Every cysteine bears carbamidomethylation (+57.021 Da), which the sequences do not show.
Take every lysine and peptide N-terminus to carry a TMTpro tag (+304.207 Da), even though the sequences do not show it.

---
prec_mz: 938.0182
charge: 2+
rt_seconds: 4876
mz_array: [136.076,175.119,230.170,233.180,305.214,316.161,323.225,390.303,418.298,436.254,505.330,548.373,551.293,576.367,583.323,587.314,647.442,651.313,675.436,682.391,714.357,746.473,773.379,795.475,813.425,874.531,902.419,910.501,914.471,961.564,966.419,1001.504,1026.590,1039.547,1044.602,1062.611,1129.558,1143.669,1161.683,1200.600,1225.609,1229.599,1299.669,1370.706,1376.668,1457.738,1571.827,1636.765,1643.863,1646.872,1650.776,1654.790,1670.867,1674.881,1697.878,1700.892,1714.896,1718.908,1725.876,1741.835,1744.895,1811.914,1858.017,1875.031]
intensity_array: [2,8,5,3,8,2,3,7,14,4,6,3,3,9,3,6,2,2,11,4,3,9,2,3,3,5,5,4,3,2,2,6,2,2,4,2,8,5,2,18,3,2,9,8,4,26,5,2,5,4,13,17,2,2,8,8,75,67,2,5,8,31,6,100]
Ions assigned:
175.119 → y1
551.293 → y5
714.357 → y6
813.425 → y7
914.471 → y8
1001.504 → y9
1129.558 → y10
1200.600 → y11
1299.669 → y12
1370.706 → y13
1457.738 → y14
418.298 → b1
505.330 → b2
576.367 → b3
675.436 → b4
746.473 → b5
874.531 → b6
961.564 → b7
1062.611 → b8
1161.683 → b9
316.161 → y3-NH3
1044.602 → b8-H2O
1143.669 → b9-H2O
390.303 → a1
548.373 → a3
647.442 → a4
1875.031 → prec
136.076 → imm(Y)
305.214 → whole tag
Ranked matches:
- LSAVAQSTVYAFSAR | 99%
Theoretical neutral mass: 1874.0223 Da; Mass error: -0.2 ppm; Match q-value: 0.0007; Protein: Glutathione peroxidase 1 (Gpx1, P04041); Position in protein: 6-20; Measured neutral mass: 1874.022 Da; Residues the ladder does not order: A11-A14

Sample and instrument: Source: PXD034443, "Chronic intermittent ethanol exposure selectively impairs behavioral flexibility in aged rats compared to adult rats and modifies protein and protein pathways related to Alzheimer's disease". This one is from Rattus norvegicus. Experimental condition: material: hippocampus; time: aged (70 weeks old at start); tmt mix: ethanol gavage and water gavage rats; fraction: 20. Digestion: trypsin. Measurements were performed with Q Exactive HF as the instrument.